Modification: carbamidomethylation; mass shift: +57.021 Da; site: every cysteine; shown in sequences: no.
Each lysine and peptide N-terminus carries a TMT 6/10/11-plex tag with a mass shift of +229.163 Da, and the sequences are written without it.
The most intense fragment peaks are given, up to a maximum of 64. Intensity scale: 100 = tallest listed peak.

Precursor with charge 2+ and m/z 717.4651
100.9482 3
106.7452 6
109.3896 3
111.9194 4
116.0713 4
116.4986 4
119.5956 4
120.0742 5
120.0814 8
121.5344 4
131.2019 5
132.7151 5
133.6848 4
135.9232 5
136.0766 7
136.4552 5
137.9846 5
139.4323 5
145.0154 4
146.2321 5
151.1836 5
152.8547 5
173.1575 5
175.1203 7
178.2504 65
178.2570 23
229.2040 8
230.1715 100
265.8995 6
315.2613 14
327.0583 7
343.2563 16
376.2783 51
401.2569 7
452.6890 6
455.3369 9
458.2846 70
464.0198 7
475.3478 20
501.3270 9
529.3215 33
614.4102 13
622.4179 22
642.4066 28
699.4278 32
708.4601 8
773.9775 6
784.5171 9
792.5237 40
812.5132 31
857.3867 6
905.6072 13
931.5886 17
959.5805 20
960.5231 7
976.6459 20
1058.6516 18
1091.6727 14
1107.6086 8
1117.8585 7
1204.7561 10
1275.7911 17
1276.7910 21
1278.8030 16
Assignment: LDAIGLFVK
Chance of being right: 99%
Modified residues: only the fixed ones
Elemental formula: C63[13C]8H118N12[15N]2O16
Precursor mass error: +6.8 ppm
Cleavages seen: 8 of 8
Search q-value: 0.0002
Species: Desulfitobacterium hafniense
Measured neutral mass: 1432.916 Da
Order taken from the database: none
Ion assignments: 376.2783: y1, 475.3478: y2, 622.4179: y3, 792.5237: y5, 905.6072: y6, 976.6459: y7, 1091.6727: y8, 343.2563: b1, 458.2846: b2, 529.3215: b3, 642.4066: b4, 699.4278: b5, 812.5132: b6, 959.5805: b7, 1058.6516: b8, 315.2613: a1, 501.3270: a3, 614.4102: a4, 784.5171: a6, 931.5886: a7, 708.4601: precursor-H2O++, 120.0814: imm(F), 230.1715: tag ion

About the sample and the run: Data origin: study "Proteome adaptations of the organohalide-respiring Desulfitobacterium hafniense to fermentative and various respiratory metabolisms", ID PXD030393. The sample originates from Desulfitobacterium hafniense DCB-2. Peptides were produced with trypsin as the protease. Fragment spectra were generated by HCD and measured on Orbitrap Fusion Lumos.